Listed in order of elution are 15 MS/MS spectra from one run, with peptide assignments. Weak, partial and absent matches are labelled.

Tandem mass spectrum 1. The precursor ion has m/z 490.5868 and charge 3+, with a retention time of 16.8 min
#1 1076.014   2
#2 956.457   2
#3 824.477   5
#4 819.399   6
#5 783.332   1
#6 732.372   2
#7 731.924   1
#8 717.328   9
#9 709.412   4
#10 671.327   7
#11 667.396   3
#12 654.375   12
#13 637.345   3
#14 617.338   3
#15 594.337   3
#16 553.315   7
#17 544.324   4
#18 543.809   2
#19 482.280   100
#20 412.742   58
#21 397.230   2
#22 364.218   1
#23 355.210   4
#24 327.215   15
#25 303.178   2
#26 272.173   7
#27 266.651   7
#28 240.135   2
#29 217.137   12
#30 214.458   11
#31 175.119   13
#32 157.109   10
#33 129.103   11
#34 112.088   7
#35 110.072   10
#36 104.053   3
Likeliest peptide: KGSLQHSDQSVQR [90%]
Modified residues: none
Elemental formula: C59H100N22O22
Calculated monoisotopic mass: 1468.7383 Da
Precursor mass error: +0.2 ppm
Precursor neutral mass: 1468.739 Da
Ions assigned:
immonium H: 110.072
immonium R-NH3: 112.088
y1-H2O: 157.109
y1: 175.119
y2: 303.178
y5: 617.338
y12 2+: 671.327
y6: 732.372
y7: 819.399
y8: 956.457

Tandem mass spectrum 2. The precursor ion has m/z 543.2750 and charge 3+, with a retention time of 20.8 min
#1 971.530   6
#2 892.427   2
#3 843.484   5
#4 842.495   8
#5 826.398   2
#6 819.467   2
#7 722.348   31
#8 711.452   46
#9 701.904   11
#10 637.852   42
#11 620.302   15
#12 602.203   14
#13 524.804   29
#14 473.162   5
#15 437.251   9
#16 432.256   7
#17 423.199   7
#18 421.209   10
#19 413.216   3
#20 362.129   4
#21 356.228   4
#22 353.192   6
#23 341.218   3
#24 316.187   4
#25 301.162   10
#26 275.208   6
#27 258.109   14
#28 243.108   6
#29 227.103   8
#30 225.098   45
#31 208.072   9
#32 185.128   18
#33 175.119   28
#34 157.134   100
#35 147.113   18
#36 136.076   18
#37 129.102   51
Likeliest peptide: AIDDNQEMPPNKKK [90%]
Modified residues: none
Elemental formula: C68H114N20O24S
Calculated monoisotopic mass: 1626.8036 Da
Precursor mass error: -0.2 ppm
Precursor neutral mass: 1626.803 Da
Ions assigned:
y1-H2O: 129.102
y1: 147.113
a2: 157.134
b2: 185.128
y2: 275.208
y6 2+: 356.228
int(PPNK): 437.251
int(DDNQ): 473.162
y6: 711.452
y12 2+: 722.348
y7: 842.495
y8: 971.530

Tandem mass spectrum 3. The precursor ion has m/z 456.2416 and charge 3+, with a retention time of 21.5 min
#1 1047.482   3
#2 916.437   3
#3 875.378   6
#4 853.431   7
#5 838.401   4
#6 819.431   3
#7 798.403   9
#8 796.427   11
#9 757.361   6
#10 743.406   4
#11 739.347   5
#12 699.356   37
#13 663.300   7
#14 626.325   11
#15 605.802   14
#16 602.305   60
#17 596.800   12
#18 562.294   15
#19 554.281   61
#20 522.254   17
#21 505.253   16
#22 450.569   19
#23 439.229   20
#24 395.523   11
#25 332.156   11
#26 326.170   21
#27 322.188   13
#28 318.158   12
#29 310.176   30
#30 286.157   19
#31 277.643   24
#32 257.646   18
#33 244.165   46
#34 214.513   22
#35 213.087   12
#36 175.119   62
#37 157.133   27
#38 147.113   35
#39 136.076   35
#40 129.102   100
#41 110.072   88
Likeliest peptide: SRNRGPPPSWGR [99%]
Modified residues: none
Elemental formula: C58H91N23O16
Calculated monoisotopic mass: 1365.7014 Da
Precursor mass error: +1.1 ppm
Precursor neutral mass: 1365.703 Da
Ions assigned:
y1: 175.119
b4 2+: 257.646
b5-NH3 2+: 277.643
b5 2+: 286.157
b6-NH3 2+: 326.170
prec-NH3 3+: 450.569
y4: 505.253
b5-NH3: 554.281
y10 2+: 562.294
b11 2+: 596.800
y5: 602.305
y6: 699.356
y8: 853.431

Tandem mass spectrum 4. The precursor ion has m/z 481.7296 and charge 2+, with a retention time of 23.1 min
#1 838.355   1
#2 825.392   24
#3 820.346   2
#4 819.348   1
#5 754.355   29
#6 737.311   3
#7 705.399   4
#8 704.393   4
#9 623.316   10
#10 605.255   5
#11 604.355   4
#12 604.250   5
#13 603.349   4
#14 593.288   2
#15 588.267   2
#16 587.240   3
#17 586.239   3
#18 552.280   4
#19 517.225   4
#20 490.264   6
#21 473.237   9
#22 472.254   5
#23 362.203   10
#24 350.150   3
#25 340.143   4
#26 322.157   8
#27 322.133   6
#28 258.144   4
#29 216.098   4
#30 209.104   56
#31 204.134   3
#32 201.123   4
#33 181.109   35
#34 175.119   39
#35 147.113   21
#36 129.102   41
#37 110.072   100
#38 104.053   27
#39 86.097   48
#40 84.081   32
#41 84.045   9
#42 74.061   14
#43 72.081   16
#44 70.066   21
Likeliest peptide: HAMAVYDR [99%]
Modified residues: none
Elemental formula: C41H63N13O12S
Calculated monoisotopic mass: 961.4440 Da
Precursor mass error: +0.7 ppm
Precursor neutral mass: 961.445 Da
Ions assigned:
immonium V: 72.081
immonium M: 104.053
immonium H: 110.072
y1: 175.119
a2: 181.109
b2: 209.104
b3-H2O: 322.133
b3: 340.143
y4: 552.280
y5: 623.316
y6: 754.355
y7: 825.392

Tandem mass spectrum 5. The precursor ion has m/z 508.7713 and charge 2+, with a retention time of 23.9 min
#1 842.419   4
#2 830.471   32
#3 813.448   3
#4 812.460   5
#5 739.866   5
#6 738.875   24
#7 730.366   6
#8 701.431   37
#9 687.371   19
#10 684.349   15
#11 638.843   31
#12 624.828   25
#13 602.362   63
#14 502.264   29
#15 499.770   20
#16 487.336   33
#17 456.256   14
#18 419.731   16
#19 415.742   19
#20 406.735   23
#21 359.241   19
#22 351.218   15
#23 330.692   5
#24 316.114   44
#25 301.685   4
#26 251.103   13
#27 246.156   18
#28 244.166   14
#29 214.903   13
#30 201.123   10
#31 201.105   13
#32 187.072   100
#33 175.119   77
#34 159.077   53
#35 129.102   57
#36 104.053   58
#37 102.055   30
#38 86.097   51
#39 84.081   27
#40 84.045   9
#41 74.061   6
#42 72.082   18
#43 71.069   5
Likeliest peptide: GEEVDKLAR [99%]
Modified residues: none
Elemental formula: C42H73N13O16
Calculated monoisotopic mass: 1015.5298 Da
Precursor mass error: -1.7 ppm
Precursor neutral mass: 1015.528 Da
Ions assigned:
immonium V: 72.082
immonium E-H2O: 84.045
immonium K-NH3: 84.081
immonium L/I: 86.097
immonium E: 102.055
a2: 159.077
y1: 175.119
b2: 187.072
y2: 246.156
y5 2+: 301.685
b3: 316.114
y6 2+: 351.218
y3: 359.241
y7-H2O 2+: 406.735
y7 2+: 415.742
y4: 487.336
prec-H2O 2+: 499.770
y5: 602.362
y6: 701.431
y7-H2O: 812.460
y7-NH3: 813.448
y7: 830.471
b8: 842.419

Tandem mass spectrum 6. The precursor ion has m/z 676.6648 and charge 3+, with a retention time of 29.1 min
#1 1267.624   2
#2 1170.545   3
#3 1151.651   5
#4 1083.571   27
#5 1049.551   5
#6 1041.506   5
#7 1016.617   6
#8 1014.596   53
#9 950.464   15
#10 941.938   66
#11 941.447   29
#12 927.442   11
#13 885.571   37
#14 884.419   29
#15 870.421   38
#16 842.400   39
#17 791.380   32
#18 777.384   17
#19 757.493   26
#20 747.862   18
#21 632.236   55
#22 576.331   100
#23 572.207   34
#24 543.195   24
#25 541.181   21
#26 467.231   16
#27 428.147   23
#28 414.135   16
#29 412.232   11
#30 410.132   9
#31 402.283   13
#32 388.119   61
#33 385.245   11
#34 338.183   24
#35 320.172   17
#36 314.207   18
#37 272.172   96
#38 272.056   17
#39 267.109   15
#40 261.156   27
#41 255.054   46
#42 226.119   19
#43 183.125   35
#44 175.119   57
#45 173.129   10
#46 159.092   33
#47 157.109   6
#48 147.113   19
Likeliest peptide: RSPAWNETGRQPNSWNK [90%]
Modified residues: none
Elemental formula: C87H130N30O27
Calculated monoisotopic mass: 2026.9722 Da
Precursor mass error: +0.2 ppm
Precursor neutral mass: 2026.973 Da
Ions assigned:
y1: 147.113
immonium W: 159.092
y2: 261.156
b4: 412.232
b13 2+: 747.862
b14 2+: 791.380
b15 2+: 884.419
y16-H2O 2+: 927.442
b16 2+: 941.447
Apparently also in the isolation window: LSHEQLLEVKR (2+), giving y1 175.119, b3 338.183, y3 402.283, y6 757.493, y8 1014.596, y9 1151.651

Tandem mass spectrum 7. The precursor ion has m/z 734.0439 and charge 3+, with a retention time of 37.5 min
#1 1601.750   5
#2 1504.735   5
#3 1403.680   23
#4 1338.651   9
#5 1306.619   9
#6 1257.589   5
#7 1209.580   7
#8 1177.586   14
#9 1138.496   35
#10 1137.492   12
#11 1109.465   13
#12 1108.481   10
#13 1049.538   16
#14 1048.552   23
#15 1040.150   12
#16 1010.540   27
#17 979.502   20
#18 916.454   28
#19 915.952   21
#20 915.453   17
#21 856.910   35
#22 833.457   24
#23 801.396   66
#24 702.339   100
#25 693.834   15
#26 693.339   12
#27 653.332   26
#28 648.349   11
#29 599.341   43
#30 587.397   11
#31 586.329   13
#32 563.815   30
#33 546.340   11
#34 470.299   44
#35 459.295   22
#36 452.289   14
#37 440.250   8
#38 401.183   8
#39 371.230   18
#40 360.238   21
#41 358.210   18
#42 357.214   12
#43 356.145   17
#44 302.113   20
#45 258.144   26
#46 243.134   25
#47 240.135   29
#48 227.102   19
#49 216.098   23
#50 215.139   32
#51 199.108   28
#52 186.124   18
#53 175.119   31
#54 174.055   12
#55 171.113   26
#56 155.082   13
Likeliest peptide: LEKVEPTPEESQDMKALQK [99%]
Modified residues: none
Elemental formula: C94H158N24O34S
Calculated monoisotopic mass: 2199.1093 Da
Precursor mass error: +0.3 ppm
Precursor neutral mass: 2199.110 Da
Ions assigned:
int(PT-CO): 171.113
int(PT): 199.108
a2: 215.139
int(SQ): 216.098
int(EP): 227.102
b2: 243.134
y2-NH3: 258.144
int(PEE): 356.145
int(EKV): 357.214
b3: 371.230
b4-H2O: 452.289
y4: 459.295
b4: 470.299
y5: 587.397
b5: 599.341
y17 3+: 653.332
y12-H2O 2+: 693.339
y12-NH3 2+: 693.834
y12 2+: 702.339
y14 2+: 801.396
y7: 833.457
y15-H2O 2+: 856.910
y16 2+: 915.453
y16 2+ 13C: 915.952
y16 2+ 13C2: 916.454
y17 2+: 979.502
y9: 1048.552
y10: 1177.586
y11: 1306.619
y12: 1403.680
y13: 1504.735

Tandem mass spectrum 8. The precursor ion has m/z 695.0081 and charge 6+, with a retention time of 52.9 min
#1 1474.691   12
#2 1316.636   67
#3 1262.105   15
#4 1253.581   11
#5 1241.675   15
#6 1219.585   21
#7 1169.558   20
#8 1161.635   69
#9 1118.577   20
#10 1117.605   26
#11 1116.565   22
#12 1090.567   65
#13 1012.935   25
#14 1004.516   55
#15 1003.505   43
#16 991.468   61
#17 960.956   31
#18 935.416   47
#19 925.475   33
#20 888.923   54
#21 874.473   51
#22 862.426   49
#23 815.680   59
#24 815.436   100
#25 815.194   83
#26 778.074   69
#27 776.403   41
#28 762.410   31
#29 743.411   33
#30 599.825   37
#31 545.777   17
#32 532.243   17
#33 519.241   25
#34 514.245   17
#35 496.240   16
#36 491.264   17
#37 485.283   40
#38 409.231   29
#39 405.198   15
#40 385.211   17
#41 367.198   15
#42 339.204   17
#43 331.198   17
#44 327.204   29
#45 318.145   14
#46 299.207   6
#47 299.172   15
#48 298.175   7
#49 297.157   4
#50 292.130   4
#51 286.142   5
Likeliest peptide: NLVGETNEETSMRNPDRPTHLSLVSAPEVEDDSLERK [60%]
Precursor neutral mass: 4164.005 Da
Ions assigned:
int(VGE): 286.142
a3: 299.207
b3: 327.204
b4-NH3: 367.198
y8 2+: 496.240
y9 2+: 545.777
y7: 862.426
y8: 991.468
y18-H2O 2+: 1003.505
y10: 1219.585
y11: 1316.636
y13: 1474.691

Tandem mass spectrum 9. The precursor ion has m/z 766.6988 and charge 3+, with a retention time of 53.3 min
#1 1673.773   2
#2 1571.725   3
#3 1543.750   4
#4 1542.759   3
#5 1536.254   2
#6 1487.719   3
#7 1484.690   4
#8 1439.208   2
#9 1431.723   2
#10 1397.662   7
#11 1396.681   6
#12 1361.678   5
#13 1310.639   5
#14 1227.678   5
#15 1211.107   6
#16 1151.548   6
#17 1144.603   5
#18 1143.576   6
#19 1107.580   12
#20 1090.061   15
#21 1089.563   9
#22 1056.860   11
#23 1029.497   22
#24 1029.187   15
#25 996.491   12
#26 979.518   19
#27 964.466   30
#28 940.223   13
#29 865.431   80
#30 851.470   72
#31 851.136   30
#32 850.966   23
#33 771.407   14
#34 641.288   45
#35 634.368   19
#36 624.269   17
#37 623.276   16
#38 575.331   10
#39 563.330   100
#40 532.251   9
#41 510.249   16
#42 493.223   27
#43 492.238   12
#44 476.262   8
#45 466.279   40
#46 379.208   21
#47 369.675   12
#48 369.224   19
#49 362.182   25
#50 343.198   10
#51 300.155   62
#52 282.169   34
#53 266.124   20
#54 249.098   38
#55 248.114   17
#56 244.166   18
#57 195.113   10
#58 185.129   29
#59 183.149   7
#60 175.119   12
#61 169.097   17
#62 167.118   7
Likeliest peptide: LADAPASTSSSSQMVPHVQTHF [90%]
Modified residues: none
Elemental formula: C98H152N28O34S
Calculated monoisotopic mass: 2297.0746 Da
Precursor mass error: -0.0 ppm
Precursor neutral mass: 2297.075 Da
Ions assigned:
b2-H2O: 167.118
b2: 185.129
b3: 300.155
y4: 532.251
y7: 865.431
y11: 1310.639
y12: 1397.662
y13: 1484.690
y14: 1571.725
Apparently also in the isolation window: QHIMMPPPPLQHVPHEHYNQPHEDIRAPPAELSMAPPPPR (6+), giving y1 175.119, b2 266.124, y3 369.224, b3 379.208, y4 466.279, b4 510.249, y5 563.330, y6 634.368, b5 641.288, b9 1029.497

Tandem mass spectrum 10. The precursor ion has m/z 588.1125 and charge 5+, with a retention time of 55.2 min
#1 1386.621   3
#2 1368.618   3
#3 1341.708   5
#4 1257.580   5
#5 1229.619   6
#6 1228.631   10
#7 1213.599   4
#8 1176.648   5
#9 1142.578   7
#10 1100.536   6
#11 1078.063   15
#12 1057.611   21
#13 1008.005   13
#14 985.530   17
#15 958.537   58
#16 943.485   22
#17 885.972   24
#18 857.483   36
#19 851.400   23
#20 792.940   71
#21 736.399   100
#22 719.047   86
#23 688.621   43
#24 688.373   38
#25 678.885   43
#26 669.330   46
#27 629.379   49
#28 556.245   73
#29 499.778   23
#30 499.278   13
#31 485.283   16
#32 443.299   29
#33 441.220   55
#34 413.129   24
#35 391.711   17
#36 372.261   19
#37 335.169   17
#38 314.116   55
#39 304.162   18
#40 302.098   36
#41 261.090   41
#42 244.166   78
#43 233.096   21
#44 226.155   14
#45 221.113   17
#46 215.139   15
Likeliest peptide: GEEELRHLEAALVKRPNPDILDHER [90%]
Modified residues: none
Elemental formula: C126H206N40O41
Calculated monoisotopic mass: 2935.5264 Da
Precursor mass error: -0.1 ppm
Precursor neutral mass: 2935.526 Da
Ions assigned:
y3 2+: 221.113
y2: 304.162
y5 2+: 335.169
y6 2+: 391.711
y3: 441.220
y4: 556.245
y5: 669.330
b19 3+: 719.047
b7: 851.400
b19 2+: 1078.063
Apparently also in the isolation window: EAMEDGEIDGNKVTLDWAKPK (4+), giving y2 244.166, y3 372.261, y4 443.299, y5 629.379, y7 857.483, y8 958.537

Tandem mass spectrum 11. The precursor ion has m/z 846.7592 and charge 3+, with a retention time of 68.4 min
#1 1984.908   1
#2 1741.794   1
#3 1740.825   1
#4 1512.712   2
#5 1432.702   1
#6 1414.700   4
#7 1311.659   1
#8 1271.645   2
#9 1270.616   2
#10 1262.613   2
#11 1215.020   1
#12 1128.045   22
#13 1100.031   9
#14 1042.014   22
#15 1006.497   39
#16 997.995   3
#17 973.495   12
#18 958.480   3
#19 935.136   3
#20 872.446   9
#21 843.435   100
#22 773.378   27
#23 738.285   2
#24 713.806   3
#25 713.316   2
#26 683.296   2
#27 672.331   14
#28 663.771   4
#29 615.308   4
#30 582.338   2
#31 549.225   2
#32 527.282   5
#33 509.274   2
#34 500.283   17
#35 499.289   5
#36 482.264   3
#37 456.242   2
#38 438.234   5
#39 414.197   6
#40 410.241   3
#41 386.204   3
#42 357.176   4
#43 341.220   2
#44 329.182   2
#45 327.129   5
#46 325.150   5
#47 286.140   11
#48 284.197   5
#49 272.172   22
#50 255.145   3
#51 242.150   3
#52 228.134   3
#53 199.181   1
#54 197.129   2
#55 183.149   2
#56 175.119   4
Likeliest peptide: GLLGDAPNDPRGGTLMTVTGDVEPR [99%]
Modified residues: none
Elemental formula: C106H176N32O38S
Calculated monoisotopic mass: 2537.2544 Da
Precursor mass error: +0.5 ppm
Precursor neutral mass: 2537.256 Da
Ions assigned:
y1: 175.119
y2-NH3: 255.145
y2: 272.172
b3: 284.197
int(LGD): 286.140
int(PND): 327.129
int(GGTL): 329.182
b4: 341.220
int(LGDA): 357.176
b5-H2O: 438.234
b5: 456.242
a6: 499.289
y4: 500.283
b6-H2O: 509.274
b6: 527.282
int(PRGGTL): 582.338
y5: 615.308
y6: 672.331
y7: 773.378
y16 2+: 843.435
y8: 872.446
y9: 973.495
y19 2+: 1006.497
y20 2+: 1042.014
y22 2+: 1128.045
y14-H2O: 1414.700
y14: 1432.702

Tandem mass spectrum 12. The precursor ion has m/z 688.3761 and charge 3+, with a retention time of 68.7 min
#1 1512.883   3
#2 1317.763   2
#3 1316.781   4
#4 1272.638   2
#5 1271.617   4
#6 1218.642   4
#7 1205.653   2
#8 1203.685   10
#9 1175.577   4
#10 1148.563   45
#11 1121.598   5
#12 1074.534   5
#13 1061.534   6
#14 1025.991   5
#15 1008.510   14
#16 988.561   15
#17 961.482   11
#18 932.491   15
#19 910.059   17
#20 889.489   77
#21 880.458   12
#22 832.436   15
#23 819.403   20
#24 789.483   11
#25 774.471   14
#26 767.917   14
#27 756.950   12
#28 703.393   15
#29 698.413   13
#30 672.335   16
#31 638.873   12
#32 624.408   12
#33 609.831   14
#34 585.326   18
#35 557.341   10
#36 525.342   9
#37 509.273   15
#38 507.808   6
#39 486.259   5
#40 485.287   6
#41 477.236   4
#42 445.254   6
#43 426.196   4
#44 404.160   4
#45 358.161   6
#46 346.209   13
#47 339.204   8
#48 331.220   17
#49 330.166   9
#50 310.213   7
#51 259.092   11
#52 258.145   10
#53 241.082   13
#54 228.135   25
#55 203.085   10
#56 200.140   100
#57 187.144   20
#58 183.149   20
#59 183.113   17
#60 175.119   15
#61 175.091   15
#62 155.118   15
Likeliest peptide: MANSFPVLSKVPGYGLQVR [90%]
Modified residues: none
Elemental formula: C94H151N25O25S
Calculated monoisotopic mass: 2062.1034 Da
Precursor mass error: +1.5 ppm
Precursor neutral mass: 2062.106 Da
Ions assigned:
a2: 175.091
y1: 175.119
b2: 203.085
int(PVL): 310.213
b4: 404.160
int(PVLSK): 525.342
int(PVLSKV): 624.408
y14 2+: 756.950
y8: 889.489
y9: 988.561
y11: 1203.685
y12: 1316.781
y14: 1512.883

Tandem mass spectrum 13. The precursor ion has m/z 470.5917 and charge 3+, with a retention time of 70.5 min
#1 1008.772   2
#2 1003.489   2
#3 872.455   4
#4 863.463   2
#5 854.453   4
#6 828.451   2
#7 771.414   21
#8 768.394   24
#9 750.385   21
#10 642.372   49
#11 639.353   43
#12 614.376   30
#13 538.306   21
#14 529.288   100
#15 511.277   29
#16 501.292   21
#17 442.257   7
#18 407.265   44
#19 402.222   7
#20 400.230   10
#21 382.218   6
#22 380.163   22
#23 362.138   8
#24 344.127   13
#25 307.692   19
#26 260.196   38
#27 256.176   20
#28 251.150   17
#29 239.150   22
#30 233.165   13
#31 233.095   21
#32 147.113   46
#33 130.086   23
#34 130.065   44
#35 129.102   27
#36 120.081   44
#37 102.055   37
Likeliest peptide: VRWSLETMFLK [99%]
Modified residues: none
Elemental formula: C66H104N16O16S
Calculated monoisotopic mass: 1408.7537 Da
Precursor mass error: -0.3 ppm
Precursor neutral mass: 1408.753 Da
Ions assigned:
immonium E: 102.055
b2-NH3 2+: 120.081
y1-H2O: 129.102
y1-NH3: 130.086
y1: 147.113
int(TM): 233.095
b2-NH3: 239.150
b2: 256.176
y2: 260.196
int(ETM-H2O): 344.127
int(ETM): 362.138
int(TMF): 380.163
y3: 407.265
b3: 442.257
a4: 501.292
b4-H2O: 511.277
b4: 529.288
y4: 538.306
a5: 614.376
y5: 639.353
b5: 642.372
y6-H2O: 750.385
y6: 768.394
b6: 771.414
b7-H2O: 854.453
y7-H2O: 863.463
b7: 872.455

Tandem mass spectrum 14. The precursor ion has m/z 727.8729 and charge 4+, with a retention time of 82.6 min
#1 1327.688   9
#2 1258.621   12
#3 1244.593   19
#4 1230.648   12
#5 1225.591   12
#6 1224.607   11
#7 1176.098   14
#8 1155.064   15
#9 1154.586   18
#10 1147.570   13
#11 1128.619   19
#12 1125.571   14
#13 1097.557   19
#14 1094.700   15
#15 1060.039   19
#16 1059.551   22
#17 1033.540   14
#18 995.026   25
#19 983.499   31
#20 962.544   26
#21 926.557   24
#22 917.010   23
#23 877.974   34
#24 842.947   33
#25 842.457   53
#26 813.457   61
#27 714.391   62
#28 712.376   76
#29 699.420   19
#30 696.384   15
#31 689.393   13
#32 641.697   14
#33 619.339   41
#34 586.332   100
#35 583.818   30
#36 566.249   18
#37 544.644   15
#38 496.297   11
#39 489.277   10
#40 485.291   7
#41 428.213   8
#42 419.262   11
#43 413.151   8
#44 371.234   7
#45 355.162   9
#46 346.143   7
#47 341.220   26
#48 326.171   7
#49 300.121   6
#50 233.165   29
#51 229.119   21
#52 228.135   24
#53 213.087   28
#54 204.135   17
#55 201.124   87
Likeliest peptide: LSASSLTMESFAFLWAGGRASYGVSKGK [90%]
Modified residues: none
Elemental formula: C131H202N34O39S
Calculated monoisotopic mass: 2907.4589 Da
Precursor mass error: +1.2 ppm
Precursor neutral mass: 2907.462 Da
Ions assigned:
b2: 201.124
y2: 204.135
y4: 419.262
b5-H2O: 428.213
y12 2+: 583.818
y13 2+: 619.339
y14 2+: 712.376
y16 2+: 842.457
y17 2+: 877.974
y19 2+: 995.026
y20 2+: 1059.551
b12: 1225.591

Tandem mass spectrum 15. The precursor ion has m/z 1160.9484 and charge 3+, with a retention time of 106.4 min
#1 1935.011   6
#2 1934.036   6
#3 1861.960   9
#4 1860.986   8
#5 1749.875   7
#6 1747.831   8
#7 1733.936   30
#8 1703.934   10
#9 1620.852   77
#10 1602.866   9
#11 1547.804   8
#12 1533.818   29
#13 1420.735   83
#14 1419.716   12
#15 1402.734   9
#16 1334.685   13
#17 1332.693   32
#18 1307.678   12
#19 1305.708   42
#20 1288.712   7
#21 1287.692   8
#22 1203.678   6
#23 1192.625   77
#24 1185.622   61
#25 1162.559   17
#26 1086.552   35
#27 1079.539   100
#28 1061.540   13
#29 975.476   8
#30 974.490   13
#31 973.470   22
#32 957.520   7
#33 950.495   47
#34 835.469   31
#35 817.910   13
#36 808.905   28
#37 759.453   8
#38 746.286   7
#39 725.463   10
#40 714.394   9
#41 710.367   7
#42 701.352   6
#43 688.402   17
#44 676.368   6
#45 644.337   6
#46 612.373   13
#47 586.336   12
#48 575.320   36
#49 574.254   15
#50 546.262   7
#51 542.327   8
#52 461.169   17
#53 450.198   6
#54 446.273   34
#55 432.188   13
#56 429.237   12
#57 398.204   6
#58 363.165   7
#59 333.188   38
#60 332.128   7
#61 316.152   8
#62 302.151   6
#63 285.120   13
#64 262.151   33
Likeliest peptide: MAEEIGDKVLVFSQSLISLDLIEDFLELASR [99%]
Modified residues: none
Elemental formula: C156H254N36O51S
Calculated monoisotopic mass: 3479.8109 Da
Precursor mass error: +3.6 ppm
Precursor neutral mass: 3479.823 Da
Ions assigned:
y2: 262.151
int(SLD): 316.152
b3: 332.128
y3: 333.188
int(FSQ): 363.165
int(ISLD): 429.237
y4: 446.273
int(FSQS): 450.198
b4: 461.169
a5: 546.262
b5: 574.254
y5: 575.320
y6: 688.402
b13-H2O 2+: 701.352
b13 2+: 710.367
b15-H2O 2+: 808.905
b15 2+: 817.910
y7: 835.469
y8: 950.495
b9: 973.470
y9: 1079.539
b10: 1086.552
b11: 1185.622
y10: 1192.625
y11-H2O: 1287.692
y11: 1305.708
b12: 1332.693
y12-H2O: 1402.734
b13: 1419.716
y12: 1420.735
y13: 1533.818
y14: 1620.852
y15: 1733.936
b17: 1860.986
y17: 1934.036

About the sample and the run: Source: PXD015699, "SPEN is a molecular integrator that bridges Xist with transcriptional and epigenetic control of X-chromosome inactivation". The sample derives from Mus musculus. The study asks how the Xist-binding protein SPEN mediates gene silencing during X-chromosome loss of activity in mouse embryos and embryonic stem cells. Proteomics after GFP-trap pull-down from nuclear extracts was used to identify protein partners of SPEN's SPOC domain. Sample conditions: material: nuclear extract; extract: GFP-trap immunoprecipitate. The proteins were cleaved with trypsin. Fragmentation by HCD; spectra measured on Q Exactive HF-X.